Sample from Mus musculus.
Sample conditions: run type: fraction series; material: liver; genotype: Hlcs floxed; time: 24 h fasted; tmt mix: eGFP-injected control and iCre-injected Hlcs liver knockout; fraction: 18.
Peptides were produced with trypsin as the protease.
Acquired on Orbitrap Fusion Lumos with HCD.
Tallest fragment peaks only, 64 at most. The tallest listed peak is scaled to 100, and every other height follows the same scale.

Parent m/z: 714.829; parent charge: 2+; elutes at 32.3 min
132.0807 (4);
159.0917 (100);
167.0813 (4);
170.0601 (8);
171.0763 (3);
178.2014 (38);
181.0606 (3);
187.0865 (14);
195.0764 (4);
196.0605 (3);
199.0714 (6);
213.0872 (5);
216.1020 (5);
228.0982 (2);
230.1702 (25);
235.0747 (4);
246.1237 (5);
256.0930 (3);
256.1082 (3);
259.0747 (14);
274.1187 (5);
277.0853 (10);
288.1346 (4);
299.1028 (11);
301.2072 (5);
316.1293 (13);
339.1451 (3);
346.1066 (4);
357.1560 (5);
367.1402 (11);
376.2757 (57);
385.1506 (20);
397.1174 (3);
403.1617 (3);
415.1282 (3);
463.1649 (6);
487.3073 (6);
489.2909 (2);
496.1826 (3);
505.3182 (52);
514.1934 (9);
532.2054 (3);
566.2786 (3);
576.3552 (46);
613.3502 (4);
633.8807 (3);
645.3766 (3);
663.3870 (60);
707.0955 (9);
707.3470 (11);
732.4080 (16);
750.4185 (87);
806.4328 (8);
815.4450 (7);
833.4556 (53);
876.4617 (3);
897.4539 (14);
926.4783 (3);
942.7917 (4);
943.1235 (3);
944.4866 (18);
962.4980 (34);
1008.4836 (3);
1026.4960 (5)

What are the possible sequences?
ESWEM[Oxidation]SSAEK[TMT6plex] (0.99)

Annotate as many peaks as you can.
159.0917 [W immonium]; 750.4185 [y5]; 663.3870 [y4]; 376.2757 [y1]; 833.4556 [y6-CH4SO]; 505.3182 [y2]; 576.3552 [y3]; 962.4980 [y7-CH4SO]; 230.1702 [tag ion]; 385.1506 [b3-H2O]; 732.4080 [y5-H2O]; 897.4539 [y6]; 259.0747 [internal EM[Oxidation]-H2O]; 316.1293 [internal WE]; 277.0853 [internal EM[Oxidation]]; 514.1934 [b4-H2O]; 199.0714 [b2-H2O]; 487.3073 [y2-H2O]; 463.1649 [internal WEM[Oxidation]]; 246.1237 [internal SW-CO]; 274.1187 [internal SW]; 1026.4960 [y7]; 288.1346 [internal WE-CO]; 235.0747 [internal M[Oxidation]S]; 403.1617 [b3]; 256.1082 [internal SW-H2O]; 645.3766 [y4-H2O]; 1008.4836 [y7-H2O]; 532.2054 [b4]

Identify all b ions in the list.
b3 and b4.